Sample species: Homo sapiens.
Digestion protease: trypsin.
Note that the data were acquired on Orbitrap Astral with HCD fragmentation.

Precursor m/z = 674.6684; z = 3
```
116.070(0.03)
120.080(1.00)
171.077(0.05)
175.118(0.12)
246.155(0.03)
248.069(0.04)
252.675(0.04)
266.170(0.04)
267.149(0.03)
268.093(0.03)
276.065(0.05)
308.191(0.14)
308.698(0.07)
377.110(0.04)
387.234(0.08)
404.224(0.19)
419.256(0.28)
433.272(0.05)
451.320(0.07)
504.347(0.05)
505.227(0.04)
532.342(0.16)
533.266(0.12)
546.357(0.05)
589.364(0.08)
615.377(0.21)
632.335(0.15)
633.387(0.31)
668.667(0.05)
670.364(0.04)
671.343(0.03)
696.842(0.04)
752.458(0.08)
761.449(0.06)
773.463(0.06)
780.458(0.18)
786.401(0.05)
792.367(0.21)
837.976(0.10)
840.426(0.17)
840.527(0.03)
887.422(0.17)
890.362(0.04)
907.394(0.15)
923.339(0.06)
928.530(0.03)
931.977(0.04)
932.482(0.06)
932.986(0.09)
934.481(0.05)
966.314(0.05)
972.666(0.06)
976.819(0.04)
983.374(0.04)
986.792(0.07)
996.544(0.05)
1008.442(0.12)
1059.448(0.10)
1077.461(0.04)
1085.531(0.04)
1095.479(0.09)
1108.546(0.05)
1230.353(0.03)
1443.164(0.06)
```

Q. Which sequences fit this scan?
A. [TMTpro]-NITFFSTN[Deamidated]C[Carbamidomethyl]VEGTAR (99%)

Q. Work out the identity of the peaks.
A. immonium F at 120.08, b3+ at 633.39, b1+ at 419.26, y7+ at 792.37, b3-H2O+ at 615.38, y4+ at 404.22, b4+ at 780.46, b2+ at 532.34, y6+ at 632.34, y8+ at 907.39, y9+ at 1008.44, y1+ at 175.12, y5+ at 533.27, y10+ at 1095.48, a4+ at 752.46, b6-H2O+ at 996.54, internal N[Deamidated]C[Carbamidomethyl] at 276.07, parent-H2O+++ at 668.67, a2+ at 504.35, internal N[Deamidated]C[Carbamidomethyl]-CO at 248.07, y8-NH3+ at 890.36, internal TN[Deamidated]C[Carbamidomethyl] at 377.11, y10-H2O+ at 1077.46, y2+ at 246.16

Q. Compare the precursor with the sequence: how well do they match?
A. Calculation gives m/z 674.6689, hence an error of -0.7 ppm.

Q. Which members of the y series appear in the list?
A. y1, y2, y4, y5, y6, y7, y8, y9 and y10.

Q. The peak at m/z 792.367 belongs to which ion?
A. That peak, m/z 792.367, is y7+: the last 7 residues (CVEGTAR), charge 1+.

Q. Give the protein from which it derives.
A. Sodium/potassium-transporting ATPase subunit alpha-3 (ATP1A3, P13637), residues 231 to 245.